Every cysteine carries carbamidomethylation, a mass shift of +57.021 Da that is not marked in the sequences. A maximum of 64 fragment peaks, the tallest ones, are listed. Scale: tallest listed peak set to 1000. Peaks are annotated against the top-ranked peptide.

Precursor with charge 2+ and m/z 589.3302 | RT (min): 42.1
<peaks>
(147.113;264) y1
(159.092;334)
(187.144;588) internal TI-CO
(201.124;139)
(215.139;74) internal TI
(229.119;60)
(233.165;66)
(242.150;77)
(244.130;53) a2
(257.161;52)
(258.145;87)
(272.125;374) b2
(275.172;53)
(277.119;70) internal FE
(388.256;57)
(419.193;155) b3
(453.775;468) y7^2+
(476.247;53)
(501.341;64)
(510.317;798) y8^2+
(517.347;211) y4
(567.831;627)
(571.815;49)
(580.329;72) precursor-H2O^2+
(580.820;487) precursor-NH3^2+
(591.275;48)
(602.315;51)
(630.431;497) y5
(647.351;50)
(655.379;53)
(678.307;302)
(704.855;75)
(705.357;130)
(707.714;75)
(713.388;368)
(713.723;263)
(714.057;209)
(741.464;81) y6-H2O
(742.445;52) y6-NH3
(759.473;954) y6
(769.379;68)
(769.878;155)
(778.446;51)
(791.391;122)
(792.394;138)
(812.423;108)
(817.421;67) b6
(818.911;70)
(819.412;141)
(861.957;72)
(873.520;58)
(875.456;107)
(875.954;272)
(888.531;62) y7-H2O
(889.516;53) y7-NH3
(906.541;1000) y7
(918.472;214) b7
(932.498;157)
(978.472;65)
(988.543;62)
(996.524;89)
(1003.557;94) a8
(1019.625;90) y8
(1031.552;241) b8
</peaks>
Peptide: (+43.01)-DLFEIRTIK 80%
Observed mass: 1176.646 Da

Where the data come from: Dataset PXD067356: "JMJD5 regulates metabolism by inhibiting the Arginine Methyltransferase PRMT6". Organisms in this study: Homo sapiens and Mus musculus. Experimental condition: genotype: JMJD5 catalytically dead mutant. The proteins were cleaved with trypsin. Measured on Orbitrap Fusion Lumos (HCD).